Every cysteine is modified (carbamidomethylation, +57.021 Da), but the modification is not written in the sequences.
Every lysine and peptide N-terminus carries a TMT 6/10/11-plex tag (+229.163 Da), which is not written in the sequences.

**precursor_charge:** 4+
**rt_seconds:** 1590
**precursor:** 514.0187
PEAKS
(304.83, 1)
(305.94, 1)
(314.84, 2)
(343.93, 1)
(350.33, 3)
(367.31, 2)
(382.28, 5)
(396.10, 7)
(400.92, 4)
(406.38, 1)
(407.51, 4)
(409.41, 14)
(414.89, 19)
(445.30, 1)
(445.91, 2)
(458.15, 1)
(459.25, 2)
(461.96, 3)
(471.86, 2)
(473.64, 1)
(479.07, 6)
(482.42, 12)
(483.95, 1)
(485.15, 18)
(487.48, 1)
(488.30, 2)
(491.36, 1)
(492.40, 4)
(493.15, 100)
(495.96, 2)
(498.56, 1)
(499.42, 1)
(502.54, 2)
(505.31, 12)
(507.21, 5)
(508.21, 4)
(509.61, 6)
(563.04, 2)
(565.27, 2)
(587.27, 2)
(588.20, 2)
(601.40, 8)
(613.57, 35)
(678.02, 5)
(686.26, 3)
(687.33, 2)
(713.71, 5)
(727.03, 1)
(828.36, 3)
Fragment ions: 471.86 (y6++), 507.21 (y7++), 613.57 (y9++), 409.41 (y9+++), 678.02 (y10++), 350.33 (b4++), 828.36 (b5+), 414.89 (b5++)
Possible sequences:
* HTCAEPDAESPKPR (very strong)
Modified residues: only the fixed ones; Elemental formula: C81[13C]8H143N23[15N]2O28S; Monoisotopic mass: 2052.0464 Da; Matched intensity: 27%; Bond coverage: 4 of 13; Species: Mus musculus; Observed mass: 2052.046 Da

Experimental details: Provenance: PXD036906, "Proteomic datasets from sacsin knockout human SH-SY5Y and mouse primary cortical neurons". Organism of origin: Mus musculus. Proteins were cut into peptides with trypsin. Ion dissociation was performed by CID. Fragments were measured at unit resolution, so match them within 0.5 m/z.